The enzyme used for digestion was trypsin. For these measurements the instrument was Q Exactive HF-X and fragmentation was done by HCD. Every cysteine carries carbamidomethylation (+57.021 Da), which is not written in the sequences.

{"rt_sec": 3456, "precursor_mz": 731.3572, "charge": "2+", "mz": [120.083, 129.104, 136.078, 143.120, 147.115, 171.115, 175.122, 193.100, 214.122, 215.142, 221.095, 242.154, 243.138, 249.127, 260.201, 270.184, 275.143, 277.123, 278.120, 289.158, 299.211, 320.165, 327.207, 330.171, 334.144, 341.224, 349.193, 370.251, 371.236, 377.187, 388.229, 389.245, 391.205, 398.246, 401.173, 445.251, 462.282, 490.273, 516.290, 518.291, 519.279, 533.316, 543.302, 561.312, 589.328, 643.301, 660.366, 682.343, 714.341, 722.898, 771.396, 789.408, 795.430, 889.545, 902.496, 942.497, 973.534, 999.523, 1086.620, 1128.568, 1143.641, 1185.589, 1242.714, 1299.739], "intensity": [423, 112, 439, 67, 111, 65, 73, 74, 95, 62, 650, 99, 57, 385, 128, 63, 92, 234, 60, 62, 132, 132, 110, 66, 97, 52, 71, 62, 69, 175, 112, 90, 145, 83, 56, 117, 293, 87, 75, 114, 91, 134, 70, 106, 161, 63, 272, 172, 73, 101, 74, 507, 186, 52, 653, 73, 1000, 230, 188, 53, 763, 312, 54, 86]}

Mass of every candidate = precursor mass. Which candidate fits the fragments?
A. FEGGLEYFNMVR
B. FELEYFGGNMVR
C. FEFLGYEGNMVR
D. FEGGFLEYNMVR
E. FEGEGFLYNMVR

E - FEGEGFLYNMVR. Number of matched b and y ions: 6 for A, 4 for B, 4 for C, 7 for D and 10 for E.

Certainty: almost certain
Fragment ions:
  136.08 Imm-Y
  120.08 Imm-F
  249.13 a2
  1185.59 y10
  277.12 b2
  999.52 y8
  795.43 y6
  682.34 y5
  391.21 int(LYN)
  334.14 b3
  519.28 y4
  942.50 y7
  175.12 y1
  1128.57 y9
Further peaks fit a co-eluting peptide: YGVGLAIEAAEELK/2 at m/z 731.90, with y1 147.12, b2 221.10, y2 260.20, b3 320.17, b4 377.19, y3 389.25, b5 490.27, y4 518.29, b6 561.31, y5 589.33, y6 660.37, y7 789.41, y8 902.50, y9 973.53, y10 1086.62, y11 1143.64, y12 1242.71, y13 1299.74